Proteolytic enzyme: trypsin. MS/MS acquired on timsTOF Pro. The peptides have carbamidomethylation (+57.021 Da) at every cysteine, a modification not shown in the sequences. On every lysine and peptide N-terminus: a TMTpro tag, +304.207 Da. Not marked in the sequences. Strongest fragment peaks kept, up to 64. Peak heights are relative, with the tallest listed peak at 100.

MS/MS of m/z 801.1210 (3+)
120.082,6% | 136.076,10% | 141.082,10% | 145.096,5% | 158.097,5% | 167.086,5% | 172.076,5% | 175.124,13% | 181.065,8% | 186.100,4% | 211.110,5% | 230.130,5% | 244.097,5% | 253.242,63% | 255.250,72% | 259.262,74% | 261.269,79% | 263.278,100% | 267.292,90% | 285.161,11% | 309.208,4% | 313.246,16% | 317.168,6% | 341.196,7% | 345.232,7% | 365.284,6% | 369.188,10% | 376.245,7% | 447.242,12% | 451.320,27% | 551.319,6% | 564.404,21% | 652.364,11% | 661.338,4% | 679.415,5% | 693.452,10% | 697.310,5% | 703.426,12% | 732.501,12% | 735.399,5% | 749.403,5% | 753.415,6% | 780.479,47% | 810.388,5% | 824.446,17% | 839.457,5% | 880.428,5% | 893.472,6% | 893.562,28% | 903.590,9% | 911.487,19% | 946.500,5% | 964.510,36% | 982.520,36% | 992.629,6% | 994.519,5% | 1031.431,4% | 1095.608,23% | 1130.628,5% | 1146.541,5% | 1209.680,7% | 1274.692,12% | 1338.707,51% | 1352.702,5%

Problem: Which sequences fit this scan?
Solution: M(ox)VTTASALNEAVLSELK
Conf.: very strong

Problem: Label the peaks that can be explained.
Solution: {"451.320": "y1", "564.404": "y2", "693.452": "y3", "780.479": "y4", "893.562": "y5", "992.629": "y6", "551.319": "b2", "652.364": "b3", "753.415": "b4", "824.446": "b5", "911.487": "b6", "982.520": "b7", "1095.608": "b8", "1338.707": "b10", "735.399": "b4-H2O", "893.472": "b6-H2O", "964.510": "b7-H2O", "1274.692": "b10-CH4SO"}

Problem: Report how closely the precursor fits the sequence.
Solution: m/z calculated: 801.1216. Resulting error: -0.8 ppm.